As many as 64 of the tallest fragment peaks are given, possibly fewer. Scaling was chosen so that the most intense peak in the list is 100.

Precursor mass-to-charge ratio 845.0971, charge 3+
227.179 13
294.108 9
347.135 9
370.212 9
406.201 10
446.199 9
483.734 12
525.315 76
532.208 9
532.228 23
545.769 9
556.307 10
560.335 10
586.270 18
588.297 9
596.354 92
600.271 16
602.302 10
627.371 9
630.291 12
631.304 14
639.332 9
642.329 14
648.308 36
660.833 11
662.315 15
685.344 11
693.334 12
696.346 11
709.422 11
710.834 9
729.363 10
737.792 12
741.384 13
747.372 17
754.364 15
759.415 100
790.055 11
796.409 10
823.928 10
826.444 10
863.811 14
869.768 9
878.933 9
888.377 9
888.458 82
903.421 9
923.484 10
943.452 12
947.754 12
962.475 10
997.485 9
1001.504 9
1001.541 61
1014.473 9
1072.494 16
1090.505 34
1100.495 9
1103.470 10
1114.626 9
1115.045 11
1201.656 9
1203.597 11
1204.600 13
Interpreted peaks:
y7 759.415
y6 596.354
y8 888.458
y5 525.315
y9 1001.541
b6 648.308
b10 1090.505
b7 747.372
b10-H2O 1072.494
b11 isotope 1204.600
b6-H2O 630.291
b9-H2O 943.452
b11 1203.597
int(LEY) 406.201
b7-H2O 729.363
y10 1114.626
y11 1201.656
Peptide: SSLSC(pam)VVVDELESLLEYAPVGPR
How sure: 70%

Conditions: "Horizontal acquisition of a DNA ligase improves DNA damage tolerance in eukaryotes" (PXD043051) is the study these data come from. Origin (species): Adineta vaga. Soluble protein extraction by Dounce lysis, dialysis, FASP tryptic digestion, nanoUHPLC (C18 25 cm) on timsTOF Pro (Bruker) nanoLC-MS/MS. Recorded for this sample: material: whole animal soluble protein extract. Digest: trypsin. What were the spectra measured on? timsTOF Pro.